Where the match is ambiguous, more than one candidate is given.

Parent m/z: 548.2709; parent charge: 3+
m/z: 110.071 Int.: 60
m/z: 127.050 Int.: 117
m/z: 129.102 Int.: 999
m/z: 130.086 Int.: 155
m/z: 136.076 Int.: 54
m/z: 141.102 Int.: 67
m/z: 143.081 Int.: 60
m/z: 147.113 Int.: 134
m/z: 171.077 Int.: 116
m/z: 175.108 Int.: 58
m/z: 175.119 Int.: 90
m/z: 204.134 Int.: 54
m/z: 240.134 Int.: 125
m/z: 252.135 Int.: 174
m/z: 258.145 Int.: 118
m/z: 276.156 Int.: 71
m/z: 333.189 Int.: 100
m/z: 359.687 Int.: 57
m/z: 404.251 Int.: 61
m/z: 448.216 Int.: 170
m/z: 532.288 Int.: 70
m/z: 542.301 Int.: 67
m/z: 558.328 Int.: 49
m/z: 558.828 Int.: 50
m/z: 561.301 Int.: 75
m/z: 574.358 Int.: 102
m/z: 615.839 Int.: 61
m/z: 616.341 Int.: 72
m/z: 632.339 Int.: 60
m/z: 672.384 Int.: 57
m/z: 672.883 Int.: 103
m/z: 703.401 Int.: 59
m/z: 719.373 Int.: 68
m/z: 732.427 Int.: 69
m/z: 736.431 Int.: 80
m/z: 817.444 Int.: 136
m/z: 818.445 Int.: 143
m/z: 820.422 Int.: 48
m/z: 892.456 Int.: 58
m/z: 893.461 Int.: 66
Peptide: no reliable match
Neutral mass: 1641.791 Da

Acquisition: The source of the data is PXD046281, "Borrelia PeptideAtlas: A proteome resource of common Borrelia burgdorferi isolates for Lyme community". Sample organism: Borreliella burgdorferi. The sample: run type: fraction series; strain: B31-5A4; extract: total proteome, high pH reversed-phase fractionation; fraction: fraction 1.